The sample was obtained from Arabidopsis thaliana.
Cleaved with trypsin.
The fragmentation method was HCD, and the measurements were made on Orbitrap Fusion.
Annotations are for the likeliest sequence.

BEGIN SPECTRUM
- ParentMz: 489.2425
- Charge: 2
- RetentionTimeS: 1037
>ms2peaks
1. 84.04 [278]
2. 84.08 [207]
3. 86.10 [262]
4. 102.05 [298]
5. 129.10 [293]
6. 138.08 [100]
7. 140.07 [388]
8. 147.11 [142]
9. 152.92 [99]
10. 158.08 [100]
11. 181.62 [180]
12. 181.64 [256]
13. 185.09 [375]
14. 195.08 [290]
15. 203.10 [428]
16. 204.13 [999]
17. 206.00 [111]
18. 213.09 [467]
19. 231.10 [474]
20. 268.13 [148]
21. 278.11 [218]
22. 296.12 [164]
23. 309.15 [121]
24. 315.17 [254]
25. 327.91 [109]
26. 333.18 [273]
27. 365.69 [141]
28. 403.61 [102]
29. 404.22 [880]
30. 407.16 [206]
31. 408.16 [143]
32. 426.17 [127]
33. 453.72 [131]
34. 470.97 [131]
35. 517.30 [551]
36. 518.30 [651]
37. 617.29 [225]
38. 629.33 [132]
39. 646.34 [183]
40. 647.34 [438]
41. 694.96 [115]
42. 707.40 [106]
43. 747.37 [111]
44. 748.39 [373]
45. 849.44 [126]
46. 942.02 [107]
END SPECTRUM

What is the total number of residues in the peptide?
The peptide has 9 residues.

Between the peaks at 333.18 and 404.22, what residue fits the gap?
The spacing of 71.04 matches alanine (A), whose residue mass is 71.04.

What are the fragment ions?
| m/z | ion |
|---|---|
| 147.11 | y1 |
| 204.13 | y2 |
| 333.18 | y3 |
| 404.22 | y4 |
| 517.30 | y5 |
| 646.34 | y6 |
| 747.37 | y7 |
| 231.10 | b2 |
| 129.10 | y1-18 |
| 315.17 | y3-18 |
| 213.09 | b2-18 |
| 102.05 | a1 |
| 203.10 | a2 |
| 84.04 | imm(E-18) |
| 84.08 | imm(K-17) |
| 86.10 | imm(L/I) |

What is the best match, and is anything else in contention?
ETTEIAEGK (very strong)

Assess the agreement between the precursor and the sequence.
By calculation the m/z is 489.2429, which means an error of -0.9 ppm.

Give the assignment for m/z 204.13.
m/z 204.13 is y2: the last 2 residues (GK), charge 1+.

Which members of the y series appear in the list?
y1, y2, y3, y4, y5, y6 and y7.